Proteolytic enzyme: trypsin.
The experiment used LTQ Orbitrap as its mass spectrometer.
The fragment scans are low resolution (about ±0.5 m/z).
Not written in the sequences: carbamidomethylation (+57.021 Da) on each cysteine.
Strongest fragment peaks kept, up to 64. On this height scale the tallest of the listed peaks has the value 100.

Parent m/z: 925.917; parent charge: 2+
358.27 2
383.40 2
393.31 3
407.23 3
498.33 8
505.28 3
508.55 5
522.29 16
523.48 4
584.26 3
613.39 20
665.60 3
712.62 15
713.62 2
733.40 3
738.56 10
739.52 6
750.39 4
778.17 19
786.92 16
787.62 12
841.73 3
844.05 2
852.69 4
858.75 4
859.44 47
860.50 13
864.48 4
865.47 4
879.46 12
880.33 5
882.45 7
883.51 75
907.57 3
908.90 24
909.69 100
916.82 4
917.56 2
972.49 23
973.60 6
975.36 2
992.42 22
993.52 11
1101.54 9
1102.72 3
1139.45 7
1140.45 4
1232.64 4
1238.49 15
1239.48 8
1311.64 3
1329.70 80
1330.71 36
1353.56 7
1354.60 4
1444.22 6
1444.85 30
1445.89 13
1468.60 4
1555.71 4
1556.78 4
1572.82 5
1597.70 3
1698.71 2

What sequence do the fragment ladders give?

The neutral mass of the precursor (m/z 925.917, 2+) is 1849.819 Da.

y series | from C-terminus | start H2O + H+ (19.018):
y? 383.40: +364.38 = a gap of unknown composition
y? 498.33: +114.93 = D
y? 613.39: +115.06 = D
y? 712.62: +99.23 = V
y? 859.44: +146.82 = F
y? 972.49: +113.05 = L/I
y? 1101.54: +129.05 = E
y? 1232.64: +131.10 = M
y? 1329.70: +97.06 = P
y? 1444.85: +115.15 = D
y? 1572.82: +127.97 = K/Q
Difference between MH+ and the last y ion: 278.01 = possibly D + Y, or F + M, or M + M(+15.99) (order not shown)

b series read N-terminus first; origin at a proton (1.007):
b? 407.23: +406.22 = a gap of unknown composition
b? 522.29: +115.06 = D
b? 750.39: +228.10 = possibly D + L/I, or E + V, or M + P, or N + N (order not shown)
b? 879.46: +129.07 = E
b? 992.42: +112.96 = L/I
b? 1139.45: +147.03 = F
b? 1238.49: +99.04 = V
b? 1353.56: +115.07 = D
b? 1468.60: +115.04 = D
b? 1597.70: +129.10 = E
b? 1698.71: +101.01 = T
Step from the last b ion to MH+ less water: 134.11 = a gap of unknown composition

These steps get as far as [278.01 Da](K/Q)DPMELFVDDET[134.11 Da], leaving the gaps open. Each L may be isoleucine.

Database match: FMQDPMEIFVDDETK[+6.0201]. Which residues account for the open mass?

- FM: calculated 278.109, observed 278.01
- K[+6.0201]: calculated 134.115, observed 134.11
The whole peptide comes to 1849.821 Da, against 1849.819 measured.

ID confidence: 99%
Ions assigned:
383.40: y3+
498.33: y4+
613.39: y5+
712.62: y6+
859.44: y7+
972.49: y8+
1101.54: y9+
1232.64: y10+
1329.70: y11+
665.60: y11++
1444.85: y12+
1572.82: y13+
786.92: y13++
852.69: y14++
407.23: b3+
522.29: b4+
750.39: b6+
879.46: b7+
992.42: b8+
1139.45: b9+
1238.49: b10+
1353.56: b11+
1468.60: b12+
1597.70: b13+
1698.71: b14+
1311.64: y11-H2O+
1555.71: y13-NH3+
778.17: y13-H2O++
505.28: b4-NH3+
733.40: b6-NH3+
975.36: b8-NH3+
523.48: b4+ 13C
713.62: y6+ 13C
860.50: y7+ 13C
880.33: b7+ 13C
973.60: y8+ 13C
993.52: b8+ 13C
1102.72: y9+ 13C
1140.45: b9+ 13C
1239.48: b10+ 13C
1330.71: y11+ 13C
1354.60: b11+ 13C
1445.89: y12+ 13C
1556.78: y13-NH3+ 13C